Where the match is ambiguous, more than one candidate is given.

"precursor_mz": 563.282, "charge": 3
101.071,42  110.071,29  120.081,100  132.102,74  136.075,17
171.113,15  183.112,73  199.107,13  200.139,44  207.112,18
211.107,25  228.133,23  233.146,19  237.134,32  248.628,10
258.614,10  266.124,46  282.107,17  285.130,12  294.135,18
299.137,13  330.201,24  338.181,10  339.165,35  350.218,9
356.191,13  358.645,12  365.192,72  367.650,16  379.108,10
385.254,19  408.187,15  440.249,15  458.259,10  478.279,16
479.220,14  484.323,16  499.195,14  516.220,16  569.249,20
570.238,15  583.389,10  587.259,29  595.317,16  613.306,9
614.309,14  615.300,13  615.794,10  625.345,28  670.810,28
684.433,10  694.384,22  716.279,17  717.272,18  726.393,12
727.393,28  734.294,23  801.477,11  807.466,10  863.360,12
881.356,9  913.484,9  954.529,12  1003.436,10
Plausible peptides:
1. QVQC[Carbamidomethyl]AM[Oxidation]FIVHQPTL [confident, 99%]
Formula: C74H118N20O21S2
Monoisotopic mass: 1686.8222 Da
Share of listed intensity explained: 67%
Neutral mass: 1686.824 Da
Order taken from the database: Q1-V2
Peak annotations: 120.081 -> imm. F, 132.102 -> y(1), 365.192 -> internal-VHQ, 266.124 -> internal-HQ, 200.139 -> a(2), 101.071 -> a(1), 339.165 -> b(3)-NH3, 237.134 -> internal-VH, 110.071 -> imm. H, 587.259 -> b(5), 670.810 -> b(11)-H2O^2+, 211.107 -> b(2)-NH3, 330.201 -> y(3), 228.133 -> b(2), 734.294 -> b(6), 694.384 -> y(6), 569.249 -> b(5)-H2O, 233.146 -> y(2), 717.272 -> b(6)-NH3, 716.279 -> b(6)-H2O, 516.220 -> b(4), 595.317 -> y(5), 171.113 -> internal-PT-CO, 570.238 -> b(5)-NH3, 440.249 -> y(4)-H2O, 499.195 -> b(4)-NH3, 199.107 -> internal-PT, 356.191 -> b(3), 954.529 -> y(8), 863.360 -> b(7)-H2O, 615.794 -> b(10)^2+, 338.181 -> b(3)-H2O, 807.466 -> y(7), 458.259 -> y(4), 379.108 -> internal-C[Carbamidomethyl]AM[Oxidation], 881.356 -> b(7), 350.218 -> internal-IVH

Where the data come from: Derived from Marchantia polymorpha. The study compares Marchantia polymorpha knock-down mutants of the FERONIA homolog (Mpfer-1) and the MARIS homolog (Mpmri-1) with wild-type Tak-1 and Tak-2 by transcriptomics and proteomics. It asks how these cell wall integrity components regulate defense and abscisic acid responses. Conditions of this sample: run type: fraction series; material: thallus with rhizoids; pooled conditions: Tak-1, Tak-2, Mpfer-1, Mpmri-1; extract: strong cation exchange fractionation; fraction: SCX fraction 6. Enzyme: trypsin. Spectra were acquired by HCD fragmentation; the instrument was Q Exactive Plus.